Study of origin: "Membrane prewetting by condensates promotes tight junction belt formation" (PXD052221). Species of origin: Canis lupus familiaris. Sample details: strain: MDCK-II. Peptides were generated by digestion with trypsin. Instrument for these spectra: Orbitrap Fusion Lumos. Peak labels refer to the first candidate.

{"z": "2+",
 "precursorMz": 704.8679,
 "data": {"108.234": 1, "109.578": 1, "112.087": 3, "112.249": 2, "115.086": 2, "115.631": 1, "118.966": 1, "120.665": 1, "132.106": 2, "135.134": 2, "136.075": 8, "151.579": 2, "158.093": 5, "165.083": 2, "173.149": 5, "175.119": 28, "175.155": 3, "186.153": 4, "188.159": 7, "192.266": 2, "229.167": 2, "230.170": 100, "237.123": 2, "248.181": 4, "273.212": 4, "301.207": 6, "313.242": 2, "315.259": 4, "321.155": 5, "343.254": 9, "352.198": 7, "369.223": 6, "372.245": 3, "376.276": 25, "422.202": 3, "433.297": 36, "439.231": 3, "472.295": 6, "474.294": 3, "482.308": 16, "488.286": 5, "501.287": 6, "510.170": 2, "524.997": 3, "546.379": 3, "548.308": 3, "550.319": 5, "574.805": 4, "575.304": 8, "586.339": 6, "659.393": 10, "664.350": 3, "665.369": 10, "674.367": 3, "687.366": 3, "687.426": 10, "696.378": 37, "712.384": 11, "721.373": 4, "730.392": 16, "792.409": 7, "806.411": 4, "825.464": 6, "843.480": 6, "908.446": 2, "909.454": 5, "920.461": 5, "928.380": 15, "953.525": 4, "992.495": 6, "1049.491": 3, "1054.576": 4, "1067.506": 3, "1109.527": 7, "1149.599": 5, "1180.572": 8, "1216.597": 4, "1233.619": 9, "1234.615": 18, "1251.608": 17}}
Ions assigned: 175.119 [y1 +R], 488.286 [y4 +ALE], 908.446 [y8], 301.207 [b1 +(+229.16)-A], 372.245 [b2 +A], 501.287 [b3 +E], 664.350 [b4 +Y], 721.373 [b5 +G], 792.409 [b6 +A], 992.495 [b8 +EA], 1234.615 [b10 +LE], 158.093 [y1-17], 1216.597 [b10-18], 273.212 [a1], 112.087 [imm. R-17], 136.075 [imm. Y], 230.170 [tag ion]
Candidate: (+229.16)-AAEYGAEALER (near certain, 99%)
Formula: C58[13C]4H98N15[15N]O21 | Calculated mass: 1407.7197 Da | Precursor error: +1.1 ppm | Matched intensity: 34% | Cleavages seen: 9 of 10 | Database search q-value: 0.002 | Neutral mass: 1407.721 Da | Specificity: one end was not made by the enzyme | Stretches of unproven order: L9-E10